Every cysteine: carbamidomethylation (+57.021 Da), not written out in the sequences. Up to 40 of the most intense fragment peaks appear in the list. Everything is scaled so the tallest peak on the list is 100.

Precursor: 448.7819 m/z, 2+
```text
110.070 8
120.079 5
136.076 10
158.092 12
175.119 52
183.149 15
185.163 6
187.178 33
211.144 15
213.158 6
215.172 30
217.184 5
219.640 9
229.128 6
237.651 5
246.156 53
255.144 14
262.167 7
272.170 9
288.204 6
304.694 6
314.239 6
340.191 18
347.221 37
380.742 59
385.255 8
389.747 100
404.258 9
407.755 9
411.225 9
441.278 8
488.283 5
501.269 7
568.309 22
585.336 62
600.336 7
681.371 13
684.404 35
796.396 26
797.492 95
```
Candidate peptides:
1. (me2)-AIVPLEAR [90%]
Chemical formula: C41H73N11O11
Calculated monoisotopic mass: 895.5491 Da
Cleavages seen: 6 of 7
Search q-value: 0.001
Protein: Transcription elongation regulator 1 (Tcerg1, Q8CGF7)
Taxon: Mus musculus
Peak annotations: {"y1-NH3": 158.092, "y1": 175.119, "int. PL-CO": 183.149, "a2": 185.163, "int. PL": 211.144, "b2": 213.158, "y2-NH3": 229.128, "y2": 246.156, "int. PLEA": 411.225, "y4": 488.283, "y5-NH3": 568.309, "y5": 585.336, "y6": 684.404, "y7": 797.492}

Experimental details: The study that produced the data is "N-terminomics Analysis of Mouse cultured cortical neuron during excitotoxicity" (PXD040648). Sample: Mus musculus. The sample: strain: C57BL/6; material: primary cortical neurons (embryonic, 7 days in vitro); medium: neurobasal medium with B27; extract: N-terminal peptide enrichment (TAILS); fraction: fraction 1. Cleaved with trypsin. Instrument: LTQ Orbitrap (fragmentation by HCD).